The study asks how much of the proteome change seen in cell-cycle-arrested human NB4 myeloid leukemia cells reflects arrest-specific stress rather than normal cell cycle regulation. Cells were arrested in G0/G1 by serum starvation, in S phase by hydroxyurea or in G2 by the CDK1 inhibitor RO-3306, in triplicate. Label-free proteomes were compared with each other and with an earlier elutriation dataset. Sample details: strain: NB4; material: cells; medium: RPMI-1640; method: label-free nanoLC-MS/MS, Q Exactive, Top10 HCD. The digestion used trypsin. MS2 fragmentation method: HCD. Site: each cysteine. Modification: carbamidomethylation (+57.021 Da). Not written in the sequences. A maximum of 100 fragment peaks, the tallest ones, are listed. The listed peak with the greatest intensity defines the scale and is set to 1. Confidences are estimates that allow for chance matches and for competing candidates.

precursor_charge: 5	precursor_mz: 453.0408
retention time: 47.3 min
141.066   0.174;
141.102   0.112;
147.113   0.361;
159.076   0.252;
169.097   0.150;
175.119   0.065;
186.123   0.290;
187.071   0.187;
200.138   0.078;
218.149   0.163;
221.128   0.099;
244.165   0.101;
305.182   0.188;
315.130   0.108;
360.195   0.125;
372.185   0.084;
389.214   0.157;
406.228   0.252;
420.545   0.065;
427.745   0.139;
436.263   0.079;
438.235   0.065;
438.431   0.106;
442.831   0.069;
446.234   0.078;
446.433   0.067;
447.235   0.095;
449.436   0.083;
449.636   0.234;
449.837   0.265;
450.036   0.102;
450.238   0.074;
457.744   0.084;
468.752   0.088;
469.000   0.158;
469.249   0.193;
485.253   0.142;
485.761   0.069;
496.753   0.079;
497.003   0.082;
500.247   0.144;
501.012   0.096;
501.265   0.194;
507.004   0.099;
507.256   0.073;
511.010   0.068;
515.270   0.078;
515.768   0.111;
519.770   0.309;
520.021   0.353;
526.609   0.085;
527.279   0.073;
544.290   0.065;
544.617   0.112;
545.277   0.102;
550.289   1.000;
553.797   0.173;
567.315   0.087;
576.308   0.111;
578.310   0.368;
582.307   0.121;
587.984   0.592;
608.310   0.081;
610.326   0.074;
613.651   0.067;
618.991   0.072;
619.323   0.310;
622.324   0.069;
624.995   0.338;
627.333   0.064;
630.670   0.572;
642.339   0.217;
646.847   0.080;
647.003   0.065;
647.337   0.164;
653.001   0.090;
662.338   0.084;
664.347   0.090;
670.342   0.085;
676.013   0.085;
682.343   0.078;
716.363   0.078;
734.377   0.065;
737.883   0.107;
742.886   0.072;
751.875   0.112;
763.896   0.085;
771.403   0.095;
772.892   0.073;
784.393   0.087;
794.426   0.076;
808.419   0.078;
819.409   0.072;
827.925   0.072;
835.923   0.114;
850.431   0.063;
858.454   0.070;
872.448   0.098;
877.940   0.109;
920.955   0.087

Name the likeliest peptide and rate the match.
  GKGEQIAREHGIRFFETSAK: secure

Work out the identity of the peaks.
y1 = 147.11; y2 = 218.15; y3 = 305.18; y4 = 406.23; y6 = 682.34; y10^2 = 578.31; y11^2 = 646.85; y13^3 = 526.61; y14^3 = 550.29; y15^3 = 587.98; y16^3 = 630.67; b2 = 186.12; b4 = 372.19; b5 = 500.25; b15^3 = 576.31; b16^3 = 619.32; b17^3 = 653.00; y2-H2O = 200.14; b2-NH3 = 169.10; b10-NH3^2 = 545.28; precursor-H2O^5 = 449.44; precursor-NH3^5 = 449.64; internal-SA-H2O = 141.07; internal-SA = 159.08; internal-GE = 187.07; internal-GEQ = 315.13; precursor-NH3^5+i = 449.84; precursor-NH3^5+2i = 450.04; precursor-NH3^5+3i = 450.24

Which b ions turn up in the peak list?
b2, b4, b5, b15, b16 and b17.

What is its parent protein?
Ras-related protein Rab-10 (RAB10, P61026), residues 135 to 154.

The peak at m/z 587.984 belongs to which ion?
m/z 587.984: y15^3, the last 15 residues (IAREHGIRFFETSAK), charge 3+.

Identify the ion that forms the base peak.
The ion observed at m/z 550.289 is y14^3. It represents the last 14 residues (AREHGIRFFETSAK), charge 3+.